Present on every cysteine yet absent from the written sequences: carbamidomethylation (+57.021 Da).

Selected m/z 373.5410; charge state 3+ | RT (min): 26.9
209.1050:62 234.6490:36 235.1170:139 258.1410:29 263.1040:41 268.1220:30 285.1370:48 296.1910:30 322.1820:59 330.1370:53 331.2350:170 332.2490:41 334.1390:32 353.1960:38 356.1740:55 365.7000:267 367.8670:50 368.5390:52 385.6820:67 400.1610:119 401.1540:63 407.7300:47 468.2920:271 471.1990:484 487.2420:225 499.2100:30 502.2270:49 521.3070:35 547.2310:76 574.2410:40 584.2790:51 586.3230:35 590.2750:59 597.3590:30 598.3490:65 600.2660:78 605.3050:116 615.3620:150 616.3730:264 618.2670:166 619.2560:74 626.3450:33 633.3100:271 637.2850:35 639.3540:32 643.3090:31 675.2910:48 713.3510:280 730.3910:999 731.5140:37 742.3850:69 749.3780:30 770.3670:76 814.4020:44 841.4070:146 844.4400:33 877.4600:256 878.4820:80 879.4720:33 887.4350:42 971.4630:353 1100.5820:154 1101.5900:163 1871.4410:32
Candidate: QIFDFHAIK - 99%
Chemical formula: C54H79N13O13
Matched intensity: 51%
Order not fixed by the main ion series: Q1-I2, A7-K9
Fragment ions: 730.3910 [y6]; 471.1990 [int. DFHA]; 633.3100 [b5-H2O]; 468.2920 [y4]; 365.7000 [y6++]; 877.4600 [y7]; 331.2350 [y3]; 615.3620 [y5]; 841.4070 [b7-H2O]; 400.1610 [int. DFH]; 770.3670 [b6-H2O]; 547.2310 [int. FDFH]; 385.6820 [b6-H2O++]; 209.1050 [int. HA]; 356.1740 [int. FHA]; 367.8670 [precursor-NH3+++]; 285.1370 [int. FH]; 263.1040 [int. FD]; 234.6490 [y4++]

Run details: Sample organism: Phytophthora nicotianae. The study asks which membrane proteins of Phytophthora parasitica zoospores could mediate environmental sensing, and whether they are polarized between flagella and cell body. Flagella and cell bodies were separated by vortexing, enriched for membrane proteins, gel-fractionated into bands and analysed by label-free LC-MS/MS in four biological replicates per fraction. The sample: material: zoospore flagella membrane fraction; time: zoospore stage; medium: V8 liquid medium, then 2% water agar for 7 days, zoospores released in water; extract: membrane-enriched (Mem-PER), SDS-PAGE gel band in-gel tryptic digest. The peptides result from digestion with trypsin. Spectra were acquired on timsTOF Pro.